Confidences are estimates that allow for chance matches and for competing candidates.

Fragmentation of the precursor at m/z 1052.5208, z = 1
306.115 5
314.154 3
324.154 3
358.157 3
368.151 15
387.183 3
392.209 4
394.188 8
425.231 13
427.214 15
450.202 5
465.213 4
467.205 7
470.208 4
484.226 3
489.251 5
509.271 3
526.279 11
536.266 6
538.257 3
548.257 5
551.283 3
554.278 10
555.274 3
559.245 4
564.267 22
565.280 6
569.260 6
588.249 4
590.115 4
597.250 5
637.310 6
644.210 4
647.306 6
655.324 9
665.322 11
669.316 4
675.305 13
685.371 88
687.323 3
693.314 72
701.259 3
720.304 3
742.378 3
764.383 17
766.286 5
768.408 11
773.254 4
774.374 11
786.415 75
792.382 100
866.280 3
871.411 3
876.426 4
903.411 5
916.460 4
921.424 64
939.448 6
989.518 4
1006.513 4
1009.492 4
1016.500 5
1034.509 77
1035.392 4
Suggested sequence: HETPVEVEL
Confidence: 99%
Not ruled out: -
PTMs: none | Chemical formula: C46H73N11O17 | Calculated monoisotopic mass: 1051.5186 Da | Backbone bonds with an ion: 6 of 8 | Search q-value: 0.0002 | Source protein: Ribosome quality control complex subunit NEMF (NEMF, O60524) | Protein positions: 712-720 | Taxon: Homo sapiens | Neutral mass: 1051.514 Da | Order not fixed by the main ion series: H1-E2, P4-V5
Ions assigned:
306.115 5 unassigned
314.154 3 unassigned
324.154 3 unassigned
358.157 3 EVE internal
368.151 15 b_3
387.183 3 unassigned
392.209 4 unassigned
394.188 8 unassigned
425.231 13 PVEV internal
427.214 15 ETPV internal
450.202 5 unassigned
465.213 4 unassigned
467.205 7 unassigned
470.208 4 unassigned
484.226 3 unassigned
489.251 5 y_4
509.271 3 unassigned
526.279 11 unassigned
536.266 6 unassigned
538.257 3 unassigned
548.257 5 unassigned
551.283 3 unassigned
554.278 10 PVEVE internal
555.274 3 PVEVE internal M+1
559.245 4 unassigned
564.267 22 b_5
565.280 6 b_5 M+1
569.260 6 unassigned
588.249 4 unassigned
590.115 4 unassigned
597.250 5 unassigned
637.310 6 unassigned
644.210 4 unassigned
647.306 6 unassigned
655.324 9 unassigned
665.322 11 a_6
669.316 4 unassigned
675.305 13 b_6-18
685.371 88 y_6
687.323 3 unassigned
693.314 72 b_6
701.259 3 unassigned
720.304 3 unassigned
742.378 3 unassigned
764.383 17 a_7
766.286 5 unassigned
768.408 11 y_7-18
773.254 4 unassigned
774.374 11 b_7-18
786.415 75 y_7
792.382 100 b_7
866.280 3 unassigned
871.411 3 unassigned
876.426 4 unassigned
903.411 5 b_8-18
916.460 4 unassigned
921.424 64 b_8
939.448 6 unassigned
989.518 4 unassigned
1006.513 4 unassigned
1009.492 4 unassigned
1016.500 5 unassigned
1034.509 77 parent-18
1035.392 4 unassigned

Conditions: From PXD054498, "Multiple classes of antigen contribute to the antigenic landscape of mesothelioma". Source organism: Homo sapiens. Sample conditions: material: pleural effusion cells; clinical group: epithelioid malignant pleural mesothelioma; extract: HLA class I peptides (W6/32 immunoprecipitation). The samples were not digested with a protease. Mass spectrometer used: Bruker Daltonics timsTOF series.